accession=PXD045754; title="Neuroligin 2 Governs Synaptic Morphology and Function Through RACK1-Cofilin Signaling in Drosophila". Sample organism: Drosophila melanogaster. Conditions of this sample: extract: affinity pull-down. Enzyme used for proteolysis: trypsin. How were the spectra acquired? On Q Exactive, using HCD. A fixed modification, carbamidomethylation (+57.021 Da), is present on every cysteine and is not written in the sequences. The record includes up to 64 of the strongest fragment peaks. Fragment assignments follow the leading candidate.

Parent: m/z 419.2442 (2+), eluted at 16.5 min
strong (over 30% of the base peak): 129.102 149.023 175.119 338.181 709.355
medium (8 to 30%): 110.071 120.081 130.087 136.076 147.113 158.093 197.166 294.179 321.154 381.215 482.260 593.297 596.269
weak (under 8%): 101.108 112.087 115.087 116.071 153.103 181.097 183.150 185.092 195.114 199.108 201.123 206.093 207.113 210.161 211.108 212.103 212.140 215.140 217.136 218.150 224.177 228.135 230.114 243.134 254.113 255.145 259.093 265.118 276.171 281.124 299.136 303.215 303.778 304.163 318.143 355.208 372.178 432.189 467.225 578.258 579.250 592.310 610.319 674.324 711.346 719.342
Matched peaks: 147.113 (y1 +K), 294.179 (y2 +F), 381.215 (y3 +S), 482.260 (y4 +T), 610.319 (y5 +Q), 129.102 (y1-H2O), 130.087 (y1-NH3), 276.171 (y2-H2O), 592.310 (y5-H2O), 593.297 (y5-NH3), 210.161 (b2-H2O), 101.108 (a1), 120.081 (F immonium)
Possible sequences:
1. KVQTSFK | 0.99
PTMs: none | Chemical formula: C38H64N10O11 | Monoisotopic mass: 836.4756 Da | Precursor error: -2.1 ppm | Matched intensity: 37% | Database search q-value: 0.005 | Protein match: GM03767p (mRpL12, Q9VSR5) | Location: 109-115 | Species: Drosophila melanogaster